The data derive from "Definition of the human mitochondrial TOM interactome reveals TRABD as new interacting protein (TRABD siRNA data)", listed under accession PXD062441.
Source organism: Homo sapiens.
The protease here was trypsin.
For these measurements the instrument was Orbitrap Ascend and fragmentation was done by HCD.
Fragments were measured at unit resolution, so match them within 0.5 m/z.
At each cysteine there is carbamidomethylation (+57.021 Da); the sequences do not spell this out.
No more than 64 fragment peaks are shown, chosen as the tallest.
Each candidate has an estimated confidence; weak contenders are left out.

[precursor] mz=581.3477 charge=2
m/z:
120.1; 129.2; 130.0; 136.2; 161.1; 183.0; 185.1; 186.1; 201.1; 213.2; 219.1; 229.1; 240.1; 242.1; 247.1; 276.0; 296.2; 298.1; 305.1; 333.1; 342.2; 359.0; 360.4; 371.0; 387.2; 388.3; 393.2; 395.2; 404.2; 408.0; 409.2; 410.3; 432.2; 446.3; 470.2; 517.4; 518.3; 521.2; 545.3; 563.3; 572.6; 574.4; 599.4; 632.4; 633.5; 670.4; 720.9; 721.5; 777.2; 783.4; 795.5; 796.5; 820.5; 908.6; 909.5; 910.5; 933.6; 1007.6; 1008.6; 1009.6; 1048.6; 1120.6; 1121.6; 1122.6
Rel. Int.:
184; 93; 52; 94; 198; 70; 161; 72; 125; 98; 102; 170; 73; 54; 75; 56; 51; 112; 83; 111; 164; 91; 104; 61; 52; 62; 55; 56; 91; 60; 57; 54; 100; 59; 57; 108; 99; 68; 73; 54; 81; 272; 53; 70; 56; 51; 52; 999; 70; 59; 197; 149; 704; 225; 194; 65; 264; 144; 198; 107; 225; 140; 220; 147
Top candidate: LDIVFYLLR(+10.01), probability 99%
Modifications: a heavy SILAC label on R9 | Chemical formula: C51[13C]6H90N8[15N]4O13 | Theoretical neutral mass: 1160.6833 Da | Mass error: -2.1 ppm | Share of listed intensity explained: 43% | Backbone bonds with an ion: 7 of 8 | Protein match: 26S proteasome non-ATPase regulatory subunit 6 (PSMD6, Q15008) | Location: 138-146 | Observed mass: 1160.681 Da
Ion assignments: 185.1 y1, 298.1 y2, 574.4 y4, 721.5 y5, 820.5 y6, 933.6 y7, 1048.6 y8, 229.1 b2, 342.2 b3, 201.1 a2, 572.6 precursor-H2O++, 120.1 imm(F), 136.2 imm(Y)